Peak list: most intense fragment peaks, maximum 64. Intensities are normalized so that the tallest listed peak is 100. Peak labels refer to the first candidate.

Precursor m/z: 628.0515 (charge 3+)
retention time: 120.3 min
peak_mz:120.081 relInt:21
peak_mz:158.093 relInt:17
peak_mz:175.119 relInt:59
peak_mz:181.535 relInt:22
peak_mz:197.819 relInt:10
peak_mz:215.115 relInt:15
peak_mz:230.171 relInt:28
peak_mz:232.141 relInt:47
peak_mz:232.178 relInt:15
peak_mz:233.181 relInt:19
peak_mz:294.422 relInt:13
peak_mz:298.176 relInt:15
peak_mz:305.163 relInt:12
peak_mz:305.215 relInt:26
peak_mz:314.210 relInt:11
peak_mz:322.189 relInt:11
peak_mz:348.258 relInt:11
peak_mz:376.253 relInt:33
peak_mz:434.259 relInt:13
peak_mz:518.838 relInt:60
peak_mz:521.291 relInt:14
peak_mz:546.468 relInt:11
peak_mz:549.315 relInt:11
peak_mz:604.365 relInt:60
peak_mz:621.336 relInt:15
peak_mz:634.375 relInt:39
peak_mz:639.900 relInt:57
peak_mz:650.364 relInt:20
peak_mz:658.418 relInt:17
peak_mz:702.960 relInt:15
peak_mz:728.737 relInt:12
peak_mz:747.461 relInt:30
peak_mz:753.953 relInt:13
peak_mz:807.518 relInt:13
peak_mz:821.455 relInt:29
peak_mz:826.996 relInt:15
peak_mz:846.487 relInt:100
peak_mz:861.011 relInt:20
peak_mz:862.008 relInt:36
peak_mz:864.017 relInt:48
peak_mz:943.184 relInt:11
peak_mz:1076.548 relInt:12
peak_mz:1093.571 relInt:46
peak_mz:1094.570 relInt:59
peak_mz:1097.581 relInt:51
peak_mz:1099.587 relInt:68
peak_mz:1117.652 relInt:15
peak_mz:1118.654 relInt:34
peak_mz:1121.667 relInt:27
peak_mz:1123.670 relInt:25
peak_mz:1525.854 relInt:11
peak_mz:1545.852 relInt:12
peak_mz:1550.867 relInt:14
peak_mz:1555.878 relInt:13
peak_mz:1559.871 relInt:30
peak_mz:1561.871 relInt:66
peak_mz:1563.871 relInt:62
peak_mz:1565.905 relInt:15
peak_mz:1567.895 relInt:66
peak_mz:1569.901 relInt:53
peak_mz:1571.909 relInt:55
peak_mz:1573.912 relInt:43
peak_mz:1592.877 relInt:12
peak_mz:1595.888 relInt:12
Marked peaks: 175.12 (y1 +R) | 322.19 (y2 +F) | 549.32 (y4 +VQ) | 650.36 (y5 +T) | 846.49 (y7 +PV) | 639.90 (y8(2+) +K[TMTpro]) | 753.95 (y10(2+) +LD) | 376.25 (b1 +[TMTpro]-A) | 604.37 (b3 +LD) | 518.84 (b4(2+) +K[TMTpro]) | 158.09 (y1-NH3) | 305.16 (y2-NH3) | 658.42 (b7-H2O(2+)) | 348.26 (a1) | 298.18 (int(PVT)) | 120.08 (imm F) | 305.22 (intact tag)
Best match: [TMTpro]-ALDK[TMTpro]PVTVQFR (0.99)
PTMs: a TMTpro tag on the N-terminus and a TMTpro tag on K4
Molecular formula: C74[13C]14H146N18[15N]4O22
Theoretical neutral mass: 1881.1333 Da
Matched intensity: 29%
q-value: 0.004
Source protein: Cadherin EGF LAG seven-pass G-type receptor 2 (Celsr2, Q9R0M0)
Species: Mus musculus
Order taken from the database: L2-D3, P5-V6, V8-Q9
Looks chimeric with: [TMTpro]-ESLLFEGR, 2+, precursor 627.85. Ions: 232.14 (y2) | 521.29 (b2) | 621.34 (y5) | 634.38 (b3) | 747.46 (b4) | 821.46 (y7)

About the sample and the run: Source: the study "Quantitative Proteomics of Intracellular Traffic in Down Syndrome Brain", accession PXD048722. The sample was prepared from Mus musculus. Sample conditions: strain: Ts65Dn x B6C3F1 offspring; material: cerebral cortex synaptic fraction; extract: Triton-insoluble synaptic fraction. Digestion: trypsin. Which instrument? Orbitrap Fusion.